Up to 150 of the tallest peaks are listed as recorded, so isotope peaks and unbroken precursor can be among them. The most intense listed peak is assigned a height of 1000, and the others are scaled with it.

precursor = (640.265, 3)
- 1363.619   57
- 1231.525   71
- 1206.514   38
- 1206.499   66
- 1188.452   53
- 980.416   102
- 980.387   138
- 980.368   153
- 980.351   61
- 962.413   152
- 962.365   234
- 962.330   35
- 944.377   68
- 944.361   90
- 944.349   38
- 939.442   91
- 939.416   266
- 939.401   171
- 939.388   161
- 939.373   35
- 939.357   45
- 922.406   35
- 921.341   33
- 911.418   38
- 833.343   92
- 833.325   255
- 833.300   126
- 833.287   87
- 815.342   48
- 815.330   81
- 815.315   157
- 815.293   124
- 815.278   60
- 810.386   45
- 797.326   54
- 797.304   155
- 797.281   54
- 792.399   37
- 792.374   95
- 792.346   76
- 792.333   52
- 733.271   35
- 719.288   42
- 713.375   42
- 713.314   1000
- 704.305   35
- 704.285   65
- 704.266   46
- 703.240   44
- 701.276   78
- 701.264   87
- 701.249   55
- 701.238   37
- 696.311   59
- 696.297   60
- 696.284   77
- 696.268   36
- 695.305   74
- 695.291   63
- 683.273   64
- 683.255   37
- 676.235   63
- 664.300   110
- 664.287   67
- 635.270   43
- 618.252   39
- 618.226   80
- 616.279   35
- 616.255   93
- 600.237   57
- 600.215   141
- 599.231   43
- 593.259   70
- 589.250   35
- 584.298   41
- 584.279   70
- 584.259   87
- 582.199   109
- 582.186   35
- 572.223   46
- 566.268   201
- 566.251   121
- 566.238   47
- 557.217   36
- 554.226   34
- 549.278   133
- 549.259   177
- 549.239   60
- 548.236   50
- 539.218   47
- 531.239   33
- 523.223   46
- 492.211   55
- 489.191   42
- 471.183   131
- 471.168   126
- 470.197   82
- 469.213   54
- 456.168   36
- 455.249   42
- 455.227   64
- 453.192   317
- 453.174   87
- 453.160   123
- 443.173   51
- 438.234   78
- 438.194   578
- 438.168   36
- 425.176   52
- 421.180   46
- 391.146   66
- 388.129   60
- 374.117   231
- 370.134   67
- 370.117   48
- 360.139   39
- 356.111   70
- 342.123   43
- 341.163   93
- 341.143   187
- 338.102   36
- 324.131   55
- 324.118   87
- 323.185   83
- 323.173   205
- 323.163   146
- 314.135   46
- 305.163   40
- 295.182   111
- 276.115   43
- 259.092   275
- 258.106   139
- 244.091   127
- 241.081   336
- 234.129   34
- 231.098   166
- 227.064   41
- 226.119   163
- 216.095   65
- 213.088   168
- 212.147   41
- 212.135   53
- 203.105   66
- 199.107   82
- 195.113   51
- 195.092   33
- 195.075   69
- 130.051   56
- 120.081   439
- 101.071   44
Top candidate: EEETETNFPEPPQDQE
Match confidence: very strong
Modified residues: none | Molecular formula: C80H115N19O36 | Explained intensity: 44% | Bonds covered: 11 of 15 | Protein match: B-lymphocyte antigen CD20 (MS4A1, P11836) | Location: 272-287
What each peak is:
276.115	y2
391.146	y3
616.255	y5
713.314	y6
939.401	y8
259.092	b2
388.129	b3
489.191	b4
618.226	b5
719.288	b6
833.325	b7
980.387	b8
1206.499	b10
130.051	y1-H2O
258.106	y2-H2O
374.117	y3-NH3
599.231	y5-NH3
695.305	y6-H2O
696.284	y6-NH3
922.406	y8-NH3
241.081	b2-H2O
370.117	b3-H2O
471.168	b4-H2O
600.215	b5-H2O
701.264	b6-H2O
815.315	b7-H2O
962.365	b8-H2O
1188.452	b10-H2O
231.098	a2
360.139	a3
323.173	int. PPQ
341.143	int. PQD
438.194	int. PPQD
492.211	int. ETNF
549.259	int. PEPPQ
566.251	int. PPQDQ
664.300	int. PEPPQD
101.071	Imm-Q
120.081	Imm-F
696.297	y6-H2O M+1

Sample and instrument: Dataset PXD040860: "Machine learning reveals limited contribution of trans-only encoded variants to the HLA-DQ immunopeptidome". Sample from Homo sapiens. Conditions of this sample: run type: fraction series; strain: IHW09004; material: HLA-homozygous B lymphoblastoid cells; medium: RPMI with 15% fetal bovine serum and sodium pyruvate; extract: HLA-DQ-bound peptides (SPVL3 antibody affinity eluate); fraction: RP-HPLC fraction 18. Measurement was carried out with no protease digestion. The instrument used was TripleTOF 5600.